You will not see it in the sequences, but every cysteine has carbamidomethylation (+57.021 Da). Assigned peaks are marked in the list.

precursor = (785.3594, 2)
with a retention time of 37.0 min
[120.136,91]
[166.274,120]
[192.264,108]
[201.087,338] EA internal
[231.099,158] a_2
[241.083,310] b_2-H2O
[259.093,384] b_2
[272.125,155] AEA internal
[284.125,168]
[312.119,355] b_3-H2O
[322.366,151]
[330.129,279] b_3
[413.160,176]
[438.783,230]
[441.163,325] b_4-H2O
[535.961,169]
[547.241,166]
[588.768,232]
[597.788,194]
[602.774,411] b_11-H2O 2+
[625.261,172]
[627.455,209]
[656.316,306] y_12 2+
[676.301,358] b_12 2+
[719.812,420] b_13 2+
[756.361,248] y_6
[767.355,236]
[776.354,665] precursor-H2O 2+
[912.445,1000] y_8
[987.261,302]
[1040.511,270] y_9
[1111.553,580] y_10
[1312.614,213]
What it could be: {"EEAEAQGVRDHESL": "firm, 99%"}
Modifications: none
Theoretical neutral mass: 1568.7067 Da
Intensity explained: 69%
Cleavages seen: 8 of 13
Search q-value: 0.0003
Source protein: Hepatoma-derived growth factor (Hdgf, P51859)
Protein's organism: Mus musculus
Stretches of unproven order: G7-V8, R9-E12

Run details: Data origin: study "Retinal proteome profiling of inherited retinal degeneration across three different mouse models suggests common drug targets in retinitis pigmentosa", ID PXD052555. Organism(s): Mus musculus. Proteins were proteolysed with trypsin. Run on Q Exactive, fragmented with HCD.